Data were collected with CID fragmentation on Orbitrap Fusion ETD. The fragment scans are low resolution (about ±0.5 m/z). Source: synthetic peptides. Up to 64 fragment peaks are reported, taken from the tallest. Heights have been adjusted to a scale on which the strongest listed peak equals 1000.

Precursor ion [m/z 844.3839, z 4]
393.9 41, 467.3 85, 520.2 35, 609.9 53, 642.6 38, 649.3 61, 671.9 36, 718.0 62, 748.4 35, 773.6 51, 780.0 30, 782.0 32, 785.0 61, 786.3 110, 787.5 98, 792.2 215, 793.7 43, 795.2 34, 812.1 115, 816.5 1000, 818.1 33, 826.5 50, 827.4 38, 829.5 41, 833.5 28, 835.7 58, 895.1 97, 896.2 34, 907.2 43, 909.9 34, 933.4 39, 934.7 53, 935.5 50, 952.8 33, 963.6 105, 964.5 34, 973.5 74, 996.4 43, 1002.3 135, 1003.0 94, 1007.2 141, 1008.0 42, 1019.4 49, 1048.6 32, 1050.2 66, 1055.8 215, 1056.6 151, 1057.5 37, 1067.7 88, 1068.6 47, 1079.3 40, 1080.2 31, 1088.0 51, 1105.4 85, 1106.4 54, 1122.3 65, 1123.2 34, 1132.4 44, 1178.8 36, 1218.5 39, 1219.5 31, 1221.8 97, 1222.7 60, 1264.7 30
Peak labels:
ion	m/z
y4	520.2
y5 +E	649.3
y6 +H	786.3
y7 +F	933.4
y7^2	467.3
y9 +GD	1105.4
y10 +L	1218.5
y15^2	895.1
y16^2 +H	963.6
y17^2 +S	1007.2
y20^2 +LMV	1178.8
y22^2 +TA	1264.7
y27^3	1055.8
b9	1019.4
b10 +L	1132.4
b22^2	1221.8
b28^3	1067.7
b9-17 or y26^3	1002.3
y9 M+1	1106.4
y10 M+1	1219.5
Assignment: LPC[Carbamidomethyl]SDNC[Carbamidomethyl]TALMVSHILQSELGDFHEETDR (prob. 99%)
Monoisotopic mass: 3373.5013 Da | Matched intensity: 32% | Cleavages seen: 14 of 28 | Observed mass: 3373.506 Da | Order taken from the database: L1-P2, C3-C7, T8-A9, M11-V12, I15-E19, G21-D22, E26-D28